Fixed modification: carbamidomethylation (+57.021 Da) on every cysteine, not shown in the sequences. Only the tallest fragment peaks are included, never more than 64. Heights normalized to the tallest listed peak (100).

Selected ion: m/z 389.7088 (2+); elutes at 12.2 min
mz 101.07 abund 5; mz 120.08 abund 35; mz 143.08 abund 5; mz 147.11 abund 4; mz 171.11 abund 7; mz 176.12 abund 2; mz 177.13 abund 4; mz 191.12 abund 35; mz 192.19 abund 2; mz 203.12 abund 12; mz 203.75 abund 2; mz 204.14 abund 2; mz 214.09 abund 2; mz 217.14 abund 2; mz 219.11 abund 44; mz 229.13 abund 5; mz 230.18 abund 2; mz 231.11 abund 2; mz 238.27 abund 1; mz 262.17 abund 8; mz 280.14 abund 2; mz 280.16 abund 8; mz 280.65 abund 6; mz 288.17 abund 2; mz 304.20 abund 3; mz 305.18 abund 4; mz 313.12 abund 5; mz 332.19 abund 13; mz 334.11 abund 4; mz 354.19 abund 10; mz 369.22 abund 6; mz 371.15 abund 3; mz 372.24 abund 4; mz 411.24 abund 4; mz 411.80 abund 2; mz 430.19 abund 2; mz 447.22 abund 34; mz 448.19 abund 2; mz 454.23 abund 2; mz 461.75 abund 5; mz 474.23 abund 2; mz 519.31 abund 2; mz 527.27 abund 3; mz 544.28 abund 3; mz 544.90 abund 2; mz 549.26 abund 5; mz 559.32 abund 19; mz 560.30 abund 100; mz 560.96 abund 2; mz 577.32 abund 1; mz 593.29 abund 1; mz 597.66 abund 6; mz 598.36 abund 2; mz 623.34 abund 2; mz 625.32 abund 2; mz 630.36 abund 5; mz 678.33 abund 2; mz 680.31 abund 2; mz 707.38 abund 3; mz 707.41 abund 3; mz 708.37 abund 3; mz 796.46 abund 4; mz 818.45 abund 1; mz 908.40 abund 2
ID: AFIDQGK, very strong, 98%
Mods: none; Chemical formula: C35H55N9O11; Calculated mass: 777.4021 Da; Bond coverage: 5 of 6; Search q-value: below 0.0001
Annotated peaks:
- 101.07: Q immonium
- 120.08: F immonium
- 147.11: y1
- 191.12: a2
- 204.14: y2
- 219.11: b2
- 280.65: y5++
- 304.20: a3
- 332.19: y3
- 354.19: y6++
- 430.19: y4-NH3
- 447.22: b4
- 560.30: y5
- 707.38: y6

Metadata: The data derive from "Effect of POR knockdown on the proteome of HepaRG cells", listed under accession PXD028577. Species sampled: Homo sapiens. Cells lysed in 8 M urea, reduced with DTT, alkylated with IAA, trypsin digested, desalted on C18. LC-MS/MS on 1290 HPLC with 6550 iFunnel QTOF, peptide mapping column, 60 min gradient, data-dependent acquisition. Sample conditions: strain: HepaRG; material: differentiated HepaRG cells; genotype: vector control. Protease: trypsin. Measured on 6550 iFunnel Q-TOF LC/MS.